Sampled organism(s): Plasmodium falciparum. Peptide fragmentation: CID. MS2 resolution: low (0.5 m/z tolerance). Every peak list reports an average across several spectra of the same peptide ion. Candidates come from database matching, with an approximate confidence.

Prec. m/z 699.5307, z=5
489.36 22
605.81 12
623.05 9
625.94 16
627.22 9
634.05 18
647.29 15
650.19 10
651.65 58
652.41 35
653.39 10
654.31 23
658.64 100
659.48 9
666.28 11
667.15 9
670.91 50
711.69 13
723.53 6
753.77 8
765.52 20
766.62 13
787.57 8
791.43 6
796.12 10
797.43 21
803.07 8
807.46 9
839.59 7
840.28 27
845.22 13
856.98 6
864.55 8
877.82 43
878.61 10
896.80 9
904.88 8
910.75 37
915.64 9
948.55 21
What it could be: {"S[+79.9663]RSIYEREETNQENSPNHHQIVLYGGSIR": "doubtful, 35%", "SRS[+79.9663]IYEREETNQENSPNHHQIVLYGGSIR": "doubtful, 20%", "SRSIYEREETNQENS[+79.9663]PNHHQIVLYGGSIR": "doubtful, 15%", "SRSIYEREET[+79.9663]NQENSPNHHQIVLYGGSIR": "doubtful, 10%"}
Peak annotations, assuming the first: 489.36 y5; 765.52 y7 +LY; 864.55 y8 +V; 796.12 y14++; 839.59 y15++ +S; 896.80 y16++ +N; 723.53 b11++; 910.75 b22+++; 803.07 b13-H3PO4++; 877.82 b21+++ or b22-H3PO4+++; 766.62 y7 13C